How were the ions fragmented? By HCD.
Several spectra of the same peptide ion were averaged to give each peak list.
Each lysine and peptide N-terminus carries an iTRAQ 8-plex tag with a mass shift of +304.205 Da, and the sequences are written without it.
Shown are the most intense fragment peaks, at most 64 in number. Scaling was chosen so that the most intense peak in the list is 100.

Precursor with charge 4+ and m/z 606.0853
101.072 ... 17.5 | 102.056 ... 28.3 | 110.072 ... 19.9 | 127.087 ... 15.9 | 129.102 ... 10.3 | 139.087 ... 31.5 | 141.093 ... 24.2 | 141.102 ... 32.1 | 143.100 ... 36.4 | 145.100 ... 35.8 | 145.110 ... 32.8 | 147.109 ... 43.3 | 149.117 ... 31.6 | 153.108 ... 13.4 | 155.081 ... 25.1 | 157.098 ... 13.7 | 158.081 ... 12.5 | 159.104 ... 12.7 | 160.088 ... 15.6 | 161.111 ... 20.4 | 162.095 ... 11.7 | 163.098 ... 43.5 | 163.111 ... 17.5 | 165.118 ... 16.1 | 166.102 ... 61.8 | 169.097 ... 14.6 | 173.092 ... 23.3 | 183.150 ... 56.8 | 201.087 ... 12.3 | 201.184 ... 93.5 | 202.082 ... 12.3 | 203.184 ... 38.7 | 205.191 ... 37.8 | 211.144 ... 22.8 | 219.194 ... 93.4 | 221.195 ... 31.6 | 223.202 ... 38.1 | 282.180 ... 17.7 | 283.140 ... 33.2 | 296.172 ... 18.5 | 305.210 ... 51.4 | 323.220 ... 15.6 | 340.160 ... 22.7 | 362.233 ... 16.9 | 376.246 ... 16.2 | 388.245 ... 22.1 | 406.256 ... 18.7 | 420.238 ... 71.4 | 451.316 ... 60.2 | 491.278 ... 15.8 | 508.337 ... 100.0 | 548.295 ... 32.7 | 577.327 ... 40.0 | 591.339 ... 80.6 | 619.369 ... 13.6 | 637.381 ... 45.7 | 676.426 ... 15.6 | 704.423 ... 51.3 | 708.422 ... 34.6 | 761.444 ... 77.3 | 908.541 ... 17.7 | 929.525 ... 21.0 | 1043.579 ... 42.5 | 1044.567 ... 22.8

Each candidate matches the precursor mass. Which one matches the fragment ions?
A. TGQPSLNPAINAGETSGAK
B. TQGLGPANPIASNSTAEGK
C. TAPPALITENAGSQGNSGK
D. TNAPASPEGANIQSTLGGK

Option B. b and y ions matched in the spectrum: 3 for A, 10 for B, 4 for C and 4 for D.

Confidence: almost certain
Peaks accounted for: y2 508.34 | b3 591.34 | b5 761.44 | y1 451.32 | cleaved tag 305.21 | b4 704.42 | y3 637.38 | b8 1043.58 | y4 708.42 | PAN internal 283.14 | immonium E 102.06 | b8 13C 1044.57 | GPAN internal 340.16 | b7 929.53 | b1 406.26 | PIA internal 282.18 | immonium Q 101.07 | a4 676.43 | y3-H2O 619.37